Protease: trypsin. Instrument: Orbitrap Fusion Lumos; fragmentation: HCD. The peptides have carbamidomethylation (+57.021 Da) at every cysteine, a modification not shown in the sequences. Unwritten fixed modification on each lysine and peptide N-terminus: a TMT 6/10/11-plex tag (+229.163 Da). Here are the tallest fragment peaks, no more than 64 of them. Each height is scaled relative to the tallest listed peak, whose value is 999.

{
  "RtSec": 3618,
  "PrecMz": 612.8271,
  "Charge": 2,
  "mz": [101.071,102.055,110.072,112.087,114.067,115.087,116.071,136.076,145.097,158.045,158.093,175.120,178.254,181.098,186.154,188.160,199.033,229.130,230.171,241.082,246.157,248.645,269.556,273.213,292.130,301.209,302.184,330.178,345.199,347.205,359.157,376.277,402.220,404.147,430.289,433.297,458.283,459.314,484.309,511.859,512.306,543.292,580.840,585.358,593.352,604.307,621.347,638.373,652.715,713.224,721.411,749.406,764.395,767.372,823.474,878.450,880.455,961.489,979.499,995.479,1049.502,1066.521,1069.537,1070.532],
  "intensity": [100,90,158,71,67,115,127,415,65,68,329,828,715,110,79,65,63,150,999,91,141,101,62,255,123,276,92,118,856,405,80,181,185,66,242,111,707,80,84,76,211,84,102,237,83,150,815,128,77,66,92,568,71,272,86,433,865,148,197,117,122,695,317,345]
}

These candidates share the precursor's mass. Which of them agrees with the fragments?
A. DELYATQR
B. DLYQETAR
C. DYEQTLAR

Answer: B, DLYQETAR. Ion matches (b and y): 3 for A, 12 for B and 5 for C.

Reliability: 99%
Peak assignments:
101.071  immonium Q
102.055  immonium E
112.087  immonium R-NH3
136.076  immonium Y
158.093  y1-NH3
175.120  y1
229.130  y2-NH3
230.171  whole tag
246.157  y2
292.130  int YQ
330.178  y3-NH3
345.199  b1
347.205  y3
359.157  int QET
430.289  a2
458.283  b2
593.352  a3
604.307  y5
621.347  b3
721.411  a4
749.406  b4
767.372  y6
878.450  b5
880.455  y7
961.489  b6-H2O
979.499  b6